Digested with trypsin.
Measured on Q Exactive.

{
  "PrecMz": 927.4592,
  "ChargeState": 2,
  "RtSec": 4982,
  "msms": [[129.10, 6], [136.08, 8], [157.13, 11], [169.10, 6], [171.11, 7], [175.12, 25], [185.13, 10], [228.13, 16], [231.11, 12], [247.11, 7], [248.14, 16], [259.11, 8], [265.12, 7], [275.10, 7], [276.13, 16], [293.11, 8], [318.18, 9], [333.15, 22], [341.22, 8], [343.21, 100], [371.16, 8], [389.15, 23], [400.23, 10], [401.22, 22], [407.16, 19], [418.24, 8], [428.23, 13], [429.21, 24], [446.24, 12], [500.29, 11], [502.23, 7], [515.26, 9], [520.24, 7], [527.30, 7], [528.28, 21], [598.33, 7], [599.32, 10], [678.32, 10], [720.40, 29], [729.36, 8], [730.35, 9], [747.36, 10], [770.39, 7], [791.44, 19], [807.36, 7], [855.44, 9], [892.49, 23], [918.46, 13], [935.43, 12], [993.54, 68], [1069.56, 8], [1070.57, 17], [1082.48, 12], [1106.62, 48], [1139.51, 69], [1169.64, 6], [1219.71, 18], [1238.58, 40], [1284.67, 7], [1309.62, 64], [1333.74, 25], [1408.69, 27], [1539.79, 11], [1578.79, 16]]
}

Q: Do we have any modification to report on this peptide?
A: None to report.

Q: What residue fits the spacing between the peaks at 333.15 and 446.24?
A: The gap amounts to 113.09; the matching residue is leucine or isoleucine (L/I) at residue mass 113.08.

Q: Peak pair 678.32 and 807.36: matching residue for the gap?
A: The separation is 129.04, consistent with glutamate (E) at residue mass 129.04.

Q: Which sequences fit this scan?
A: QFGLVAVGFQEYGDPAR
Probability correct: 99%

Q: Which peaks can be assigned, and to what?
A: y1 (175.12), y3 (343.21), y5 (515.26), y6 (678.32), y7 (807.36), y8 (935.43), y9 (1082.48), y10 (1139.51), y11 (1238.58), y12 (1309.62), y13 (1408.69), y15 (1578.79), b2 (276.13), b3 (333.15), b4 (446.24), b2-17 (259.11), b4-18 (428.23), b4-17 (429.21), b5-18 (527.30), b5-17 (528.28), b6-18 (598.33), b6-17 (599.32), a2 (248.14), a4 (418.24), p-18^2 (918.46), int PA (169.10), int GL (171.11), int AVG (228.13), int FGL (318.18), int GLVA (341.22), imm Y (136.08)
Probable co-eluting peptide: EYNLNLITTAPSVVYR/2 at m/z 926.99, with b2 (293.11), b3 (407.16), b4 (520.24), y6 (720.40), b6 (747.36), y7 (791.44), y8 (892.49), y9 (993.54), y10 (1106.62), y11 (1219.71), y12 (1333.74)